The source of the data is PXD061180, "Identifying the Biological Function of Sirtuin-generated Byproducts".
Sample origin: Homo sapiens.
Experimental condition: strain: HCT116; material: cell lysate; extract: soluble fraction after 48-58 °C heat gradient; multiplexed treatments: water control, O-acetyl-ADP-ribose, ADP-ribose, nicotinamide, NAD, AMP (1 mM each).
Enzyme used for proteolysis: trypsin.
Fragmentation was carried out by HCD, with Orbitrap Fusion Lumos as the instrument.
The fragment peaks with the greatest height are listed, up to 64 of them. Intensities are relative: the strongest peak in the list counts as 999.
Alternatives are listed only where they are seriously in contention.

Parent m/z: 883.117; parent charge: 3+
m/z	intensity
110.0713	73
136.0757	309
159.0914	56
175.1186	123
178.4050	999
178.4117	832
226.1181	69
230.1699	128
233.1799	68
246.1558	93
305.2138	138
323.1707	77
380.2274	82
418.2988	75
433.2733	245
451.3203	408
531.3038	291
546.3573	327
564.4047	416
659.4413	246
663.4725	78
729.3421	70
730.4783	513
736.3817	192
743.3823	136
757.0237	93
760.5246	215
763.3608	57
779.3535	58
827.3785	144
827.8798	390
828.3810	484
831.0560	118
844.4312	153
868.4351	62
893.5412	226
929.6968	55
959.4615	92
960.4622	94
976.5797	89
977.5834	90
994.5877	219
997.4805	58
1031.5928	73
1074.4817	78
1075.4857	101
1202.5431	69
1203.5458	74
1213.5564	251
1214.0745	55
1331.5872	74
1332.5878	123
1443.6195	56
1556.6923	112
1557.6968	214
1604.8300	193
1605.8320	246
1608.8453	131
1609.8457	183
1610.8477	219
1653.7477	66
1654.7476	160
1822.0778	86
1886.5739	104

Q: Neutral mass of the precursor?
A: Mass (neutral) 2646.329 Da, computed as (m/z − 1.00728) × 3.

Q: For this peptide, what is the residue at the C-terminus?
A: Arginine (R).

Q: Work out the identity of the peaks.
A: Imm-Y 136.0757 | Imm-W 159.0914 | y1 175.1186 | y2 246.1558 | tag ion 305.2138 | internal PPQ 323.1707 | b1 433.2733 | y4 531.3038 | b2 546.3573 | b3 659.4413 | b4 730.4783 | y6 743.3823 | y14++ 827.3785 | y7 844.4312 | b5 893.5412 | y8 959.4615 | y8 isotope 960.4622 | b6-H2O 976.5797 | b6-H2O isotope 977.5834 | b6 994.5877 | y9 1074.4817 | y9 isotope 1075.4857 | y10 1202.5431 | y10 isotope 1203.5458 | y11 1331.5872 | y13 1556.6923 | y14 1653.7477

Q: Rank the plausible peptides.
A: [+304.2071]-QLLAYTPPQEQDDTPDWVAR
Probability: 99%

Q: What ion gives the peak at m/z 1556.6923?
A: That peak, m/z 1556.6923, is y13: the last 13 residues (PQEQDDTPDWVAR), charge 1+.

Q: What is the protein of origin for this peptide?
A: Amidophosphoribosyltransferase (PPAT, Q06203), residues 153 to 172.